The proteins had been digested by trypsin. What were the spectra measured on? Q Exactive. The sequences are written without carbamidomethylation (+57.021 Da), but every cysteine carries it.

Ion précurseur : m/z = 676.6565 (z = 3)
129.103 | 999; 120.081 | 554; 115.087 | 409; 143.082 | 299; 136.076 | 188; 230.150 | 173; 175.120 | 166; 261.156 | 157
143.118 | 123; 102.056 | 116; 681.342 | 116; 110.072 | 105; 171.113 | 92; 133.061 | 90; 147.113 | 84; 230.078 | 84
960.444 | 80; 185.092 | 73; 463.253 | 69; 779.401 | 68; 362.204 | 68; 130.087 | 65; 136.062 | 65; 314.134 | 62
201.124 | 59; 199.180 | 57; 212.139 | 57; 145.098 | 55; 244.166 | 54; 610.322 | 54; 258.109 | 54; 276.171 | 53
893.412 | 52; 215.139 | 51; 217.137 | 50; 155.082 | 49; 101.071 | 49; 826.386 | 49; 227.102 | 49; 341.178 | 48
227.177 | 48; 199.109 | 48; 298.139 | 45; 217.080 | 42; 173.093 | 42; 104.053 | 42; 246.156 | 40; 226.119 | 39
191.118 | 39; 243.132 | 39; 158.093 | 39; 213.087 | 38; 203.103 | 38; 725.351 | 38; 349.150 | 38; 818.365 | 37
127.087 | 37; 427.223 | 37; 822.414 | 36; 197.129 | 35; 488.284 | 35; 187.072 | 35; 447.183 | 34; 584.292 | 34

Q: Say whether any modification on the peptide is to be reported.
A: No reportable modification.

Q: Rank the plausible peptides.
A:
  AADGGFKPTDLETDFTTKN | secure

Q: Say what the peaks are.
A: 102.056 is immonium E, 115.087 is a2+, 120.081 is immonium F, 133.061 is y1+, 143.082 is b2+, 173.093 is y3-NH3++, 230.078 is int DGG, 258.109 is b3+, 261.156 is y2+, 314.134 is int PTD, 362.204 is y3+, 427.223 is int PTDL, 463.253 is y4+, 610.322 is y5+, 725.351 is y6+, 960.444 is b10+